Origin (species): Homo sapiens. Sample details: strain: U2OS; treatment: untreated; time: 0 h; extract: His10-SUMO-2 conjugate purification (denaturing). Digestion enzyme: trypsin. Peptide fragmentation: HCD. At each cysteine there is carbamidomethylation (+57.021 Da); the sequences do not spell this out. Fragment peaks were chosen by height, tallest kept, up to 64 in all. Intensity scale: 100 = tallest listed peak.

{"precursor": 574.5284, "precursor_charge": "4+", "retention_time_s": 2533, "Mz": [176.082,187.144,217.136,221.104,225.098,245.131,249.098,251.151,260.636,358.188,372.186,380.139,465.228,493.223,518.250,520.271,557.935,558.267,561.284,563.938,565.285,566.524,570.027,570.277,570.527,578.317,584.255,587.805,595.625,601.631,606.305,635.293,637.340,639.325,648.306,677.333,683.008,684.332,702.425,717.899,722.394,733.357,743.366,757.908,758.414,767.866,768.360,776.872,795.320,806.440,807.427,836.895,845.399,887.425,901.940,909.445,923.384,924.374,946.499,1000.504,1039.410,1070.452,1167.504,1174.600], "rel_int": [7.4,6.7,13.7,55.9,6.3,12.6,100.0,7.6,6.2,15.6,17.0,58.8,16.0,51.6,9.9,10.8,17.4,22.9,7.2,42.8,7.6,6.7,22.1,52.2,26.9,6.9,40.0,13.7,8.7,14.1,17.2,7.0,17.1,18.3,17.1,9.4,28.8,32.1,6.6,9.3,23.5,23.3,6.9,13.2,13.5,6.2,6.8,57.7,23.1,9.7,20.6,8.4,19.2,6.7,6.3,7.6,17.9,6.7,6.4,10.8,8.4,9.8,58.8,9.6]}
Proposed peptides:
#1 [Gln->pyro-Glu]-QHMLIHSGIKPFQCDRCGK, probability 0.99
Formula: C98H155N31O27S3; Monoisotopic mass: 2294.0871 Da; Protein's organism: Homo sapiens; Neutral mass: 2294.084 Da
Interpreted peaks: b2 (249.098), b3 (380.139), y9 (1167.504), y13²⁺ (776.872), a2 (221.104), prec-NH3⁴⁺ (570.277), b4 (493.223), y14³⁺ (563.938), y9²⁺ (584.255), y17³⁺ (683.008), prec-NH3⁴⁺ iso1 (570.527), y12²⁺ (733.357), y6 (795.320), prec-H2O⁴⁺ (570.027), y14²⁺ (845.399), y16³⁺ (639.325), y7 (923.384), b5 (606.305), y10²⁺ (648.306), b6²⁺ (372.186), a4 (465.228), y15³⁺ (601.631), int. ML-CO (217.136), int. ML (245.131), b9 (1000.504), y4 (520.271), y13³⁺ (518.250), y8 (1070.452), y14-NH3²⁺ (836.895), int. IH (251.151), y5 (635.293), b6 (743.366), y13-NH3²⁺ (768.360), b8 (887.425), y15²⁺ (901.940), int. HS (225.098), y13-H2O²⁺ (767.866), y4²⁺ (260.636)